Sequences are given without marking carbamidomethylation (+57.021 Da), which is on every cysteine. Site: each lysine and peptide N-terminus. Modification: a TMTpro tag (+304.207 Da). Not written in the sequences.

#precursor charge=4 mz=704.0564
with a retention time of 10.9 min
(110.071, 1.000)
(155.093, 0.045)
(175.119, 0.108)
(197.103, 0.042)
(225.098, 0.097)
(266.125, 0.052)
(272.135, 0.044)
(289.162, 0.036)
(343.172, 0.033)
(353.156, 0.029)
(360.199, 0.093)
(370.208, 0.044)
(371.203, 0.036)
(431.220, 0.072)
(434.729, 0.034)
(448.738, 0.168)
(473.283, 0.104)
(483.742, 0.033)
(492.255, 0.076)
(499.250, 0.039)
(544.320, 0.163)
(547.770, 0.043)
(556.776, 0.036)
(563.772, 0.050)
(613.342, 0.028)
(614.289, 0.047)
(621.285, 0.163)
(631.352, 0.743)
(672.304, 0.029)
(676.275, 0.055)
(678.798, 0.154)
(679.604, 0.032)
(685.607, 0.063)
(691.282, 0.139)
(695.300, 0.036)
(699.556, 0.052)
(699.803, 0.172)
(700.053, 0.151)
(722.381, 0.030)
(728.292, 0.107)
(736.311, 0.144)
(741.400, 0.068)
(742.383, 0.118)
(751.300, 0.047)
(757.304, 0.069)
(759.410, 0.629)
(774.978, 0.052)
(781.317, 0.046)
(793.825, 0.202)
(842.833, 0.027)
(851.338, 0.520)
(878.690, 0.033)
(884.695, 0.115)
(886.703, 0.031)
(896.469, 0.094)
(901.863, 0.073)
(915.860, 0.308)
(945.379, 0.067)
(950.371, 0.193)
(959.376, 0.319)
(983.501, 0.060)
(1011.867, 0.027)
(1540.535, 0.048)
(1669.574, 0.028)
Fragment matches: 110.071 [immonium H], 175.119 [y1+], 197.103 [int(SH-CO)], 225.098 [int(SH)], 266.125 [int(HQ)], 272.135 [y2-NH3+], 289.162 [y2+], 343.172 [y3-NH3+], 353.156 [int(SHQ)], 360.199 [y3+], 370.208 [b3++], 371.203 [y7-H2O++], 434.729 [b4++], 448.738 [y8++], 473.283 [y4+], 483.742 [y9-NH3++], 492.255 [y9++], 499.250 [b5++], 544.320 [y5+], 547.770 [y10-H2O++], 556.776 [y10++], 563.772 [b6++], 613.342 [y6-H2O+], 614.289 [y11++], 621.285 [b7++], 631.352 [y6+], 678.798 [b8++], 685.607 [b14+++], 699.556 [prec-H2O++++], 699.803 [prec-NH3++++], 700.053 [prec-NH3++++ isotope], 722.381 [b3-NH3+], 728.292 [b15+++], 736.311 [b9++], 741.400 [y7-H2O+], 742.383 [y7-NH3+], 757.304 [b16+++], 759.410 [y7+], 793.825 [b10++], 851.338 [b11++], 896.469 [y8+], 915.860 [b12++], 950.371 [b13-H2O++], 959.376 [b13++], 983.501 [y9+]
Sequences that fit:
* YRDEEEDDDDDESHQSALANR	99%
Modified residues: only the fixed ones
Precursor error: -0.6 ppm
Bonds covered: 18 of 20
Taxon: Mus musculus
Neutral mass: 2812.196 Da

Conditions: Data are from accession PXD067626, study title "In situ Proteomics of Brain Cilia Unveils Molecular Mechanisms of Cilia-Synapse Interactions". Species sampled: Mus musculus. Recorded for this sample: extract: streptavidin-enriched biotinylated proteins; fraction: fraction 1. The peptides result from digestion with trypsin. Fragmentation by HCD.